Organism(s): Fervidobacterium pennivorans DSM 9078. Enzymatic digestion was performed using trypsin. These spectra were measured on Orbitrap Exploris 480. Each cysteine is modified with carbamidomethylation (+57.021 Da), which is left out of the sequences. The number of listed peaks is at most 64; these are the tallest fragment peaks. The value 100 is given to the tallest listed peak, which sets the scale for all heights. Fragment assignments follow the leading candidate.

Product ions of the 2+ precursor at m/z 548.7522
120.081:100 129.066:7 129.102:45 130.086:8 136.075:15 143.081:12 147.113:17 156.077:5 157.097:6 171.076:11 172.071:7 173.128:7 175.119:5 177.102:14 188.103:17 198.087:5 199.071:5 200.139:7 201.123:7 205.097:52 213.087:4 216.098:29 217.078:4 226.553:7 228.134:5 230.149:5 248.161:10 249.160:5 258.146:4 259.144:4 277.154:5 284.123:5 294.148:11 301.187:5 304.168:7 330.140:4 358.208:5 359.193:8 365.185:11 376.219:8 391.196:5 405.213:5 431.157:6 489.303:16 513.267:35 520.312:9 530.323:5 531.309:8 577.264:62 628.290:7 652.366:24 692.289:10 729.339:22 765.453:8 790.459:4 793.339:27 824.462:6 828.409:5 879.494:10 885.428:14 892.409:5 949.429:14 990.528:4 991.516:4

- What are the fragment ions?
  147.113 y1, 294.148 y2, 365.185 y3, 577.264 y5, 692.289 y6, 793.339 y7, 892.409 y8, 949.429 y9, 205.097 b2, 304.168 b3, 405.213 b4, 129.102 y1-H2O, 130.086 y1-NH3, 230.149 y2-CH4SO, 301.187 y3-CH4SO, 513.267 y5-CH4SO, 628.290 y6-CH4SO, 729.339 y7-CH4SO, 828.409 y8-CH4SO, 885.428 y9-CH4SO, 177.102 a2, 157.097 int. GV, 173.128 int. VT-CO, 201.123 int. VT, 213.087 int. DP, 258.146 int. GVT, 284.123 int. PDA, 431.157 int. PDAM(ox), 120.081 imm F

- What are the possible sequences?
  FGVTDPDAM(ox)K, almost certain, 99%
Apparently also in the isolation window: NTNIYLQTK, charge 2, m/z 547.79; its peaks: 216.098 b2, 248.161 y2, 330.140 b3, 376.219 y3, 489.303 y4, 652.366 y5, 765.453 y6, 879.494 y7